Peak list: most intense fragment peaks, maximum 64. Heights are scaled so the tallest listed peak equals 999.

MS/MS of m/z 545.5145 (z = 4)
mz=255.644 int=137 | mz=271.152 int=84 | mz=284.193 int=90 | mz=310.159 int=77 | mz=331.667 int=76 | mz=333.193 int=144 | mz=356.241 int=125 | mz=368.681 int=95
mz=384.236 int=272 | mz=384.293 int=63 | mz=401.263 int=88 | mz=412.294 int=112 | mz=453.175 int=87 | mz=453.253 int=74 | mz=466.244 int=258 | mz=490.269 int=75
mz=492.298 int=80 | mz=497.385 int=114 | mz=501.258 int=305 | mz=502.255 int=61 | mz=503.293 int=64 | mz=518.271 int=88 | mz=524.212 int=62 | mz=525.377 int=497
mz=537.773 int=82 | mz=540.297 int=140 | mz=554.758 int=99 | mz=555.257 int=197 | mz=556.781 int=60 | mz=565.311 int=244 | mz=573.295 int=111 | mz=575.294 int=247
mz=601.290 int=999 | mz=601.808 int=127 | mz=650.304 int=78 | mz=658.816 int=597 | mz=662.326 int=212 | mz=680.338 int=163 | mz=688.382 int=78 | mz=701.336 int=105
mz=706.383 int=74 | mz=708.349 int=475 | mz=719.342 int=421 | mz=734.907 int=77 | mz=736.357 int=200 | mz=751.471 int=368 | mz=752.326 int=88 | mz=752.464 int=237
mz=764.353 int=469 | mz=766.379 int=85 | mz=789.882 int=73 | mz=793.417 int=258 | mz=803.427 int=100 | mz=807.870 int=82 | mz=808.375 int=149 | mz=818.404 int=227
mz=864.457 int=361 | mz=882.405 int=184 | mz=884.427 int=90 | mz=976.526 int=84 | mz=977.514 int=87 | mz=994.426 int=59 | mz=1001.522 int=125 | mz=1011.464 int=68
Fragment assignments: 601.290 = b6, 658.816 = y12^2, 708.349 = y13^2, 764.353 = b7, 864.457 = y8, 501.258 = y9^2, 384.236 = b4, 466.244 = y4, 793.417 = y7, 565.311 = y5, 818.404 = y15^2, 662.326 = y6-18, 736.357 = a7, 680.338 = y6, 808.375 = b15^2 M+1, 356.241 = a4, 1001.522 = y9, 573.295 = a6, 453.175 = internal DAEH, 271.152 = b3, 807.870 = b15^2, 650.304 = y12-17^2, 331.667 = y6-18^2, 789.882 = y14^2, 556.781 = y10-18^2
Matches: {"RGGIC[+57.0215]GYVDAEHALDVGYAR": "99%"}
Modified residues: carbamidomethylation on C5
Formula: C93H143N29O30S
Observed mass: 2178.029 Da
Residues the ladder does not order: R1-G3, D9-E11, G17-R20
Looks chimeric with: KLGLIPEYGSGGQWK, charge 3, m/z 544.96; its peaks: 333.193 = y2, 412.294 = b4, 518.271 = y4, 525.377 = b5, 575.294 = y5, 751.471 = b7

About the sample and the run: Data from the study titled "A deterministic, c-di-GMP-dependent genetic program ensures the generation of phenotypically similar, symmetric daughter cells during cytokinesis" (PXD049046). Organism(s): Myxococcus xanthus. Sample conditions: material: cells; treatment: biotin 100 µM and cephalexin 35 µg/ml; time: 4 h; medium: 1% CTT liquid medium; extract: streptavidin enrichment of biotinylated proteins, on-bead tryptic digest. Proteins were subjected to digestion with trypsin. How were the spectra acquired? On Orbitrap Exploris 480, using HCD.